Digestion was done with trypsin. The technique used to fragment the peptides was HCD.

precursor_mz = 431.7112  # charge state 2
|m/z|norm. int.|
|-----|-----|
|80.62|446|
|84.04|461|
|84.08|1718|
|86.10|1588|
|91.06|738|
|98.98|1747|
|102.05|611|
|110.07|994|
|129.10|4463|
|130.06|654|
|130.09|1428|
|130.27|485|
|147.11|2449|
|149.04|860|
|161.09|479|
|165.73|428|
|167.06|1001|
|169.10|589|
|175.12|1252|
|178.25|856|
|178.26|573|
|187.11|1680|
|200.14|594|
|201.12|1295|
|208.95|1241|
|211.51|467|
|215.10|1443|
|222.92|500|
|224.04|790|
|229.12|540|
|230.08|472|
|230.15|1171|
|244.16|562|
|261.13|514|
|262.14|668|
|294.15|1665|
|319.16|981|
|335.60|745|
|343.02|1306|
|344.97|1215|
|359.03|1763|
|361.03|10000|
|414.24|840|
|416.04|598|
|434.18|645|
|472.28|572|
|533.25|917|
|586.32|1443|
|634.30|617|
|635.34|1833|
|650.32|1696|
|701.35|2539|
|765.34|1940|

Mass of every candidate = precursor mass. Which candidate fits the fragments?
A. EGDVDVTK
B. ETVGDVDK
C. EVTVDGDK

C, that is, EVTVDGDK. Matched b and y ions by option: 1 for A, 3 for B and 7 for C.

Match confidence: very high, 99%
Fragment ions:
129.10,y1-H2O
147.11,y1
84.08,immonium K-NH3
130.09,y1-NH3
201.12,a2
319.16,y3
533.25,y5
262.14,y2
434.18,y4
634.30,y6
102.05,a1
229.12,b2
84.04,immonium E-H2O